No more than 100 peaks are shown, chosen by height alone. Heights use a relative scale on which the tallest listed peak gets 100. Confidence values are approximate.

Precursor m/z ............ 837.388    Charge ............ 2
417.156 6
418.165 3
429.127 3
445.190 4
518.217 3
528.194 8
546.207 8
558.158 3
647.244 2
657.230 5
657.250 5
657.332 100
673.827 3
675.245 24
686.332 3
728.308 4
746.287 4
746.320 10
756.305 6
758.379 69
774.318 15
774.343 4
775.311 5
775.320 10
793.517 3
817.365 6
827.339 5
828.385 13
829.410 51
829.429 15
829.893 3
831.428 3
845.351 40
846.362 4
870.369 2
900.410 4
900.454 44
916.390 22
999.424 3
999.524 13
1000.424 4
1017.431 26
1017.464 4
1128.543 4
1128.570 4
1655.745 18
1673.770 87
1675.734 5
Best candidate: N[+0.9840]DVSEEVAATPGQEAR - 90%
PTMs: deamidation on N1
Formula: C67H108N20O30
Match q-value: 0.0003
Neutral mass: 1672.761 Da
Peak identities:
657.332	y6
1673.770	p
758.379	y7
829.410	y8
900.454	y9
845.351	b8
1017.431	b10
675.245	b6
916.390	b9
774.318	b7
828.385	p-H2O^2
999.524	y10
775.320	b7 isotope
746.320	a7
546.207	b5
528.194	b5-H2O
756.305	b7-H2O
417.156	b4
827.339	b8-H2O
657.230	b6-H2O
1128.570	y11
846.362	b8 isotope
445.190	internal VSEE
1000.424	b10-NH3
999.424	b10-H2O

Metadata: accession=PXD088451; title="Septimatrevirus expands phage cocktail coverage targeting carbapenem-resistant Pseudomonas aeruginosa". Proteins were subjected to digestion with trypsin. The instrument in this experiment was timsTOF HT.